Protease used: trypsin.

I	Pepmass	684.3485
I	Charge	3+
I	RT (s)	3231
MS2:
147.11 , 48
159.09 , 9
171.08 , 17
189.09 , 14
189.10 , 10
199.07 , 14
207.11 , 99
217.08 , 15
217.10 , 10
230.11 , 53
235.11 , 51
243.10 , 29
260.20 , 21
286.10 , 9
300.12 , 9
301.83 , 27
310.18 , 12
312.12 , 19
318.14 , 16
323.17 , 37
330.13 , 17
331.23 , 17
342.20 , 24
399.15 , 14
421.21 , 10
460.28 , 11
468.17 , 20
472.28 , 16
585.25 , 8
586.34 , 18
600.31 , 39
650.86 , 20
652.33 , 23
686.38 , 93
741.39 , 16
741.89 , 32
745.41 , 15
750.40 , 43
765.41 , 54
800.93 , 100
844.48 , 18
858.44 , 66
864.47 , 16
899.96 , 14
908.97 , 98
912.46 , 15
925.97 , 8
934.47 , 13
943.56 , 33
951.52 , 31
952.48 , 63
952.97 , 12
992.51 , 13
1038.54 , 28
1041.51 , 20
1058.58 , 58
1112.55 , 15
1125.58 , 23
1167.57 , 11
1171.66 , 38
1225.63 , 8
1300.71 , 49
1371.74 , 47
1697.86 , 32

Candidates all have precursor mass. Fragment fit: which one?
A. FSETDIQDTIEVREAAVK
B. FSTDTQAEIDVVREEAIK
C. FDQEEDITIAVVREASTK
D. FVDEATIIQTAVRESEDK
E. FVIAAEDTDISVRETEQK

B, sequence FSTDTQAEIDVVREEAIK. Matched b and y ions: 5 for A, 22 for B, 3 for C, 3 for D and 3 for E.

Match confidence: 99%
Peaks accounted for: 147.11 y1; 171.08 int(ST-18); 189.09 int(ST); 199.07 int(TD-18); 207.11 a2; 217.08 int(TD); 217.10 b2-18; 230.11 int(TQ); 235.11 b2; 260.20 y2; 312.12 int(EEA-18); 318.14 b3-18; 330.13 int(EEA); 331.23 y3; 460.28 y4; 472.28 y8^2+; 586.34 y10^2+; 650.86 y11^2+; 686.38 y12^2+; 741.39 y13-18^2+; 741.89 y13-17^2+; 745.41 y6; 750.40 y13^2+; 800.93 y14^2+; 844.48 y7; 858.44 y15^2+; 899.96 y16-18^2+; 908.97 y16^2+; 943.56 y8; 952.48 y17^2+; 952.97 b17^2+; 1058.58 y9; 1171.66 y10; 1300.71 y11; 1371.74 y12; 1697.86 y15-18